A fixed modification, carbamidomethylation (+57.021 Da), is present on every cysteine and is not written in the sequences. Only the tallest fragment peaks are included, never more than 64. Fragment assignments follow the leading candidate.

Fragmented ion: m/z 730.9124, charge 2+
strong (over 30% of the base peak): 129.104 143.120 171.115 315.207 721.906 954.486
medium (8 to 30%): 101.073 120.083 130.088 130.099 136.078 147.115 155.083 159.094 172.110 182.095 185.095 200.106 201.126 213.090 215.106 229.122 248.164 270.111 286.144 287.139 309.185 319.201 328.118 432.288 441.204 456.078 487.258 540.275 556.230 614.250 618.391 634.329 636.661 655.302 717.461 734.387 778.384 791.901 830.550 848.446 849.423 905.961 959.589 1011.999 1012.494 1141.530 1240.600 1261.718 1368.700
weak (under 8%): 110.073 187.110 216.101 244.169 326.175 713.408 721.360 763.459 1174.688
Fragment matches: 101.073: a1 | 129.104: y1-H2O | 130.088: y1-NH3 | 147.115: y1 | 172.110: a2 | 182.095: b2-H2O | 200.106: b2 | 248.164: y2 | 270.111: b3-NH3 | 287.139: b3 | 319.201: y3 | 432.288: y4 | 614.250: b6-NH3 | 618.391: y6 | 717.461: y7 | 721.906: p-H2O(2+) | 830.550: y8 | 959.589: y9 | 1174.688: y11 | 1261.718: y12
ID: QASSQEIVSVLATK 0.99
Calculated mass: 1459.7882 Da; Explained intensity: 32%; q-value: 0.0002; Protein's organism: Carnobacterium maltaromaticum; Precursor neutral mass: 1459.810 Da
Probably co-isolated: AVDPDIDVKVEYAGSFGDPAK (3+, m/z 731.71): 171.115: b2 | 286.144: b3 | 315.207: y3 | 487.258: y5 | 634.329: y6 | 721.360: y7 | 778.384: y8 | 849.423: y9 | 1012.494: y10 | 1141.530: y11 | 1240.600: y12 | 1368.700: y13

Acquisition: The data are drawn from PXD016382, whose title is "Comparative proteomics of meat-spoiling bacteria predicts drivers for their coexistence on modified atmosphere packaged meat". The sample: material: bacterial cells; medium: meat simulation medium; time: exponential growth phase. The protein sample was treated with trypsin for digestion. Instrument: Q Exactive HF-X; fragmentation: HCD.